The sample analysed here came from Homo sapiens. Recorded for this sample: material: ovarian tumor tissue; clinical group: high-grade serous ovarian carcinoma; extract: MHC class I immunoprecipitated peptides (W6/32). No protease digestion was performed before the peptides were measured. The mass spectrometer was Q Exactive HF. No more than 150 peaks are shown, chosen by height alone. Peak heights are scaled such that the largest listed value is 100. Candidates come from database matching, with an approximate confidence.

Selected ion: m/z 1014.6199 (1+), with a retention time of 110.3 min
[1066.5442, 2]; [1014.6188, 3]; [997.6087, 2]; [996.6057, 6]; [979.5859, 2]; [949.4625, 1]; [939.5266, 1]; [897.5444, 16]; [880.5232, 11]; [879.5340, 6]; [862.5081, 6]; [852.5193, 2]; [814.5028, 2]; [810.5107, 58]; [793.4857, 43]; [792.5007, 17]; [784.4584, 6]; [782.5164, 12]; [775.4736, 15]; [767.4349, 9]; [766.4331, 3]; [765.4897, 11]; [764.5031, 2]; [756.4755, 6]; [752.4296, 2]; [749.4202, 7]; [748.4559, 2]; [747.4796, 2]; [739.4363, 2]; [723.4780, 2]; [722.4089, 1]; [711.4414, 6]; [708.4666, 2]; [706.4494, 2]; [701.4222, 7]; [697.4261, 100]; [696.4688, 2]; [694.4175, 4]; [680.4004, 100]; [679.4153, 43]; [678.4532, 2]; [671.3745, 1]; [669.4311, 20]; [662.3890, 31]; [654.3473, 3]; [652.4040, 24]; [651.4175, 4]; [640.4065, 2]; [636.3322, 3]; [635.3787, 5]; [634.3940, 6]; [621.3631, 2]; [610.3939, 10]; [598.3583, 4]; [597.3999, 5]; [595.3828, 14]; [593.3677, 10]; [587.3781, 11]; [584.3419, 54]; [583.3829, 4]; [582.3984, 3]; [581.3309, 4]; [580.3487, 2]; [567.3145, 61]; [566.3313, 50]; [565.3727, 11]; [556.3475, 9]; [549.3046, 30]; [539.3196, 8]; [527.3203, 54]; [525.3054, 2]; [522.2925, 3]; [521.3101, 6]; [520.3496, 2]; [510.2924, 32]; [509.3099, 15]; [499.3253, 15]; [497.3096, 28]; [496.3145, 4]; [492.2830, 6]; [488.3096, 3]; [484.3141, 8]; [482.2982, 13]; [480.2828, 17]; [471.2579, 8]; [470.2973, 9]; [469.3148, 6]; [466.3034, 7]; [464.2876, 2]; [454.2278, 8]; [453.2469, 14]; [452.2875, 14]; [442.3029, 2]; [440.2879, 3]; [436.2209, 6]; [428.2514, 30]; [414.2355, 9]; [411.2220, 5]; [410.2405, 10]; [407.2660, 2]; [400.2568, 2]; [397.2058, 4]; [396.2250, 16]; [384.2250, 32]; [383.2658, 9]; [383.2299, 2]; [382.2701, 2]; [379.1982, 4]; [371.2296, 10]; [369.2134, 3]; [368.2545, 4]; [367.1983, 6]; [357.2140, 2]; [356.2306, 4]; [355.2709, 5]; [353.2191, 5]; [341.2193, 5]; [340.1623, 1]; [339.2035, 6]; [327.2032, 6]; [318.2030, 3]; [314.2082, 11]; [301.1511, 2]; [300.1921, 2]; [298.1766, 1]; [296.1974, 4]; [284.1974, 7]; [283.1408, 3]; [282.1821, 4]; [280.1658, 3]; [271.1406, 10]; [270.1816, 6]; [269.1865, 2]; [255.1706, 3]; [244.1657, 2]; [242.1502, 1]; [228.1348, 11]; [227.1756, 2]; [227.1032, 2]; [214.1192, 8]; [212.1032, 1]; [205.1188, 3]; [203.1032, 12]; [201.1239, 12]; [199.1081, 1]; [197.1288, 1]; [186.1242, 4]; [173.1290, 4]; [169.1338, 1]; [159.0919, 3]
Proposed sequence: SLINVGLISV
P(correct): 99%
PTMs: none
Chemical formula: C46H83N11O14
Theoretical neutral mass: 1013.6121 Da
Error: +0.5 ppm
Explained intensity: 62%
Backbone bonds with an ion: 8 of 9
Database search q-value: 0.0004
Source protein: Acidic leucine-rich nuclear phosphoprotein 32 family member B (ANP32B, Q92688)
Species: Homo sapiens
Observed mass: 1013.613 Da
Assigned peaks: b7 (697.4261), b7-NH3 (680.4004), b6-NH3 (567.3145), b8 (810.5107), b5 (527.3203), b6 (584.3419), b6-H2O (566.3313), b7-H2O (679.4153), b8-NH3 (793.4857), b5-NH3 (510.2924), int INVG (384.2250), b4 (428.2514), a7 (669.4311), b8-H2O (792.5007), b9 (897.5444), a5 (499.3253), b5-H2O (509.3099), a8 (782.5164), b2 (201.1239), y6 (587.3781), b3 (314.2082), b9-NH3 (880.5232), int IN (228.1348), int NVG (271.1406), int GLIS (371.2296), int VGLI (383.2658), y5-H2O (470.2973), a6 (556.3475), int NV (214.1192), int GLI (284.1974), y7 (701.4222), int INV (327.2032), b9-H2O (879.5340), p-H2O (996.6057), int VGL (270.1816), int LIN (341.2193), a2 (173.1290), int NV-CO (186.1242), y3 (318.2030), y5 (488.3096), int LINV (440.2879), p (1014.6188), y2 (205.1188), int LI (227.1756), p-H2O 13C (997.6087), a4 (400.2568), y8 (814.5028), y3-H2O (300.1921)